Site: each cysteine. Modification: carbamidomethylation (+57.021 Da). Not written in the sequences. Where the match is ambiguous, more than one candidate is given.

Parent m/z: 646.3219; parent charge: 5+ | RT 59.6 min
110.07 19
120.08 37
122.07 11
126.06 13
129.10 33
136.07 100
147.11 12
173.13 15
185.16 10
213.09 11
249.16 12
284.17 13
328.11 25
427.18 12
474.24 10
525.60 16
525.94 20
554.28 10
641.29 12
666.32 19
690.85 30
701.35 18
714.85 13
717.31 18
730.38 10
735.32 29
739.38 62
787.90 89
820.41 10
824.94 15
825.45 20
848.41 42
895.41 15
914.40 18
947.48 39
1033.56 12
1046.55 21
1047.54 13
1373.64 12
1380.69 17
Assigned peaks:
147.11,y1 +K
284.17,y2 +H
1380.69,y11
690.85,y11^2+
739.38,y12^2+ +P
787.90,y13^2+ +P
525.60,y13^3+
735.32,b6
848.41,b7 +L
947.48,b8 +V
474.24,b8^2+
1046.55,b9 +V
129.10,y1-18
730.38,y12-18^2+
717.31,b6-18
1373.64,b12-18
820.41,a7
641.29,internal-PPPFSD
110.07,H immonium
120.08,F immonium
136.07,Y immonium
525.94,y13^3+ M+1
Candidate: RPCFSSLVVDETYVPPPFSDDKFIFHK 0.90
Modified residues: only the fixed ones; Chemical formula: C151H219N35O42S; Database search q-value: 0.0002; Order not shown by the fragments: R1-S6, D10-V14, P17-F25

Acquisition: enzyme=trypsin. Measured on Q Exactive HF-X.